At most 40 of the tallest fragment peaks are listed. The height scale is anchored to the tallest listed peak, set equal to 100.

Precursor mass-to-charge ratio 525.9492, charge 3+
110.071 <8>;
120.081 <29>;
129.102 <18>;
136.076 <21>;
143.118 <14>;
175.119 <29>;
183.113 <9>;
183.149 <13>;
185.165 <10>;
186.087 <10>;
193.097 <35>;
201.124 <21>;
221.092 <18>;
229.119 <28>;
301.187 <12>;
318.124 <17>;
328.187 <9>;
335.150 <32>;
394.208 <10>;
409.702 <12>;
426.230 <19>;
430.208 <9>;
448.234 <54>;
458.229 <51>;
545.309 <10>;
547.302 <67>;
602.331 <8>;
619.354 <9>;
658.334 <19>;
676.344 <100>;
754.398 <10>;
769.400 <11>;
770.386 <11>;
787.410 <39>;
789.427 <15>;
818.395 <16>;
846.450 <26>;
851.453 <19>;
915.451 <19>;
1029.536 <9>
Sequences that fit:
* KATPFGQGLEVIC(+57.02)R (high)
PTMs: carbamidomethylation on C13; Elemental formula: C69H114N20O20S; Mass error: +1.2 ppm; Backbone bonds with an ion: 10 of 13; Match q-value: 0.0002; Residues whose order the peaks leave open: K1-T3, P4-F5
Peaks accounted for:
- 120.081: F immonium
- 175.119: y1
- 183.113: b2-NH3
- 186.087: internal GQ
- 201.124: internal EV-CO
- 229.119: internal EV
- 301.187: b3
- 318.124: y2-NH3
- 335.150: y2
- 394.208: b8++
- 430.208: internal PFGQ
- 448.234: y3
- 545.309: b5
- 547.302: y4
- 602.331: b6
- 658.334: y5-H2O
- 676.344: y5
- 769.400: b8-H2O
- 770.386: b8-NH3
- 787.410: b8
- 789.427: y6
- 846.450: y7
- 1029.536: b10

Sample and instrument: Cleaved with trypsin. The spectra come from Orbitrap Exploris 480, and fragmentation was by HCD.